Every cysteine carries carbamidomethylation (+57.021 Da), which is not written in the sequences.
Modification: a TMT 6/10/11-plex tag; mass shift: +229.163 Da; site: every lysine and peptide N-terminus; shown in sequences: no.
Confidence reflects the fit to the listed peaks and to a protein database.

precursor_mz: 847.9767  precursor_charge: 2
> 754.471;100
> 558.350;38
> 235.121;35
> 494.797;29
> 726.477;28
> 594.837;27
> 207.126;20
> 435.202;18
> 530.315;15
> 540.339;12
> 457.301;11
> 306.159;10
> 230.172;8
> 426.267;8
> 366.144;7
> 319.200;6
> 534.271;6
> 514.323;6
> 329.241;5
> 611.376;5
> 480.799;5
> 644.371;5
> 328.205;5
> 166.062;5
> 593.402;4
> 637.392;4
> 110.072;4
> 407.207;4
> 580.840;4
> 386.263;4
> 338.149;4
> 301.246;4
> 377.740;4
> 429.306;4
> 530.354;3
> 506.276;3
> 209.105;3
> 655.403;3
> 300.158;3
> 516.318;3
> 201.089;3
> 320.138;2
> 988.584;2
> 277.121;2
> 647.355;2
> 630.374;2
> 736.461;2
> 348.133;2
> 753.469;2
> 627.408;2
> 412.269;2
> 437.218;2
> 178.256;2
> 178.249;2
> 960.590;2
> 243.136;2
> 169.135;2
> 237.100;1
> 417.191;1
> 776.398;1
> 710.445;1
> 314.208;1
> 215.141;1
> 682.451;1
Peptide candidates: {"VGATPVPHAEVLEF": "near certain"}
Modified residues: only the fixed ones
Chemical formula: C76[13C]4H124N17[15N]O22
Intensity explained: 83%
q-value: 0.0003
Protein match: Lipoprotein (Dhaf_1485, B8FP12)
Protein positions: 47-60
Observed mass: 1693.939 Da
Specificity: one end was not made by the enzyme
Order taken from the database: P7-H8, L12-F14
Peak labels: b6 754.47 | b4 558.35 | internal PH 235.12 | b8(2+) 494.80 | a6 726.48 | b10(2+) 594.84 | internal PH-28 207.13 | internal PHAE 435.20 | b9(2+) 530.32 | b4-18 540.34 | b3 457.30 | internal PHA 306.16 | cleaved tag 230.17 | internal PHAEV 534.27 | b1 329.24 | b11(2+) 644.37 | b5-18 637.39 | immonium H 110.07 | b2 386.26 | internal HAE 338.15 | a1 301.25 | a3 429.31 | a4 530.35 | internal HA 209.11 | b5 655.40 | internal AEV 300.16 | internal AE 201.09 | internal HAE-18 320.14 | b8 988.58 | y2-18 277.12 | internal PHAEVL 647.36 | b6-18 736.46 | a5 627.41 | internal HAEV 437.22 | a8 960.59 | internal LE 243.14 | internal LE-28 215.14

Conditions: The sample was prepared from Desulfitobacterium hafniense DCB-2. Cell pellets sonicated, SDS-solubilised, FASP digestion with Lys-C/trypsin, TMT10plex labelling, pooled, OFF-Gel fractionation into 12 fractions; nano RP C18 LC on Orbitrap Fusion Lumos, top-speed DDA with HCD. Recorded for this sample: strain: DCB-2; material: cells; extract: OFF-Gel peptide fraction; fraction: 02. Proteolysis was carried out with trypsin. Instrument: Orbitrap Fusion Lumos; fragmentation: HCD.